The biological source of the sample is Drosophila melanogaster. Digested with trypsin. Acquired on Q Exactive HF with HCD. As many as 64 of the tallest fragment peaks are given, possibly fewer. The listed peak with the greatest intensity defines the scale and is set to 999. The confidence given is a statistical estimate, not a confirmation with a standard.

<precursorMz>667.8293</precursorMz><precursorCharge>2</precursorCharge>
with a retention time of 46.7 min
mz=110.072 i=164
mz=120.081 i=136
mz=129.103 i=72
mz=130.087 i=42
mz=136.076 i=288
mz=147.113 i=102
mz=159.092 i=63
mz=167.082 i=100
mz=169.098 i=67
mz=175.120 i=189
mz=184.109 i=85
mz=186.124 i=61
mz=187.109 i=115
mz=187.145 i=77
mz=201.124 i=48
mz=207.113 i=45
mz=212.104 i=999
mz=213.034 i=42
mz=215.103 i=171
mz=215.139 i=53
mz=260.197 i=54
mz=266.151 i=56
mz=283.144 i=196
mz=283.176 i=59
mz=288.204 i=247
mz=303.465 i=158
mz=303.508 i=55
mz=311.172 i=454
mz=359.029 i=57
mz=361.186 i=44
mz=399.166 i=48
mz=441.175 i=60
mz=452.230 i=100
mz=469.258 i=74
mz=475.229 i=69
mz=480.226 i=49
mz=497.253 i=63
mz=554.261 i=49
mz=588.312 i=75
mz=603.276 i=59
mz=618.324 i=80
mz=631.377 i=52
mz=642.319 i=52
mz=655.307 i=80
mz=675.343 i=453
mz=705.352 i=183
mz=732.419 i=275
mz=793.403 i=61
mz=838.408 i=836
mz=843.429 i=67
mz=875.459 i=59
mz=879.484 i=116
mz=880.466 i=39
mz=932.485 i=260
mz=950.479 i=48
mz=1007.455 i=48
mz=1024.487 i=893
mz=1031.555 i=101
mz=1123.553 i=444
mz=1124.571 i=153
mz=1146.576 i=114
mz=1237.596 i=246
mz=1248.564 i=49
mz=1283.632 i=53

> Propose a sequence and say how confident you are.
PNVWYSLNGER
Conf.: 99%
Not ruled out: none

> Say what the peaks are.
imm(Y) at 136.08, imm(W) at 159.09, y1 at 175.12, a2 at 184.11, internal SL at 201.12, b2 at 212.10, a3 at 283.18, b3 at 311.17, y3 at 361.19, a4 at 469.26, y4 at 475.23, b4-NH3 at 480.23, b4 at 497.25, y5 at 588.31, y6 at 675.34, y7 at 838.41, y8-NH3 at 1007.46, y8 at 1024.49, y9 at 1123.55, y10 at 1237.60

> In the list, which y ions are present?
y1, y3, y4, y5, y6, y7, y8, y9 and y10.

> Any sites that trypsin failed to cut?
Missed sites: 0.

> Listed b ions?
b2, b3 and b4.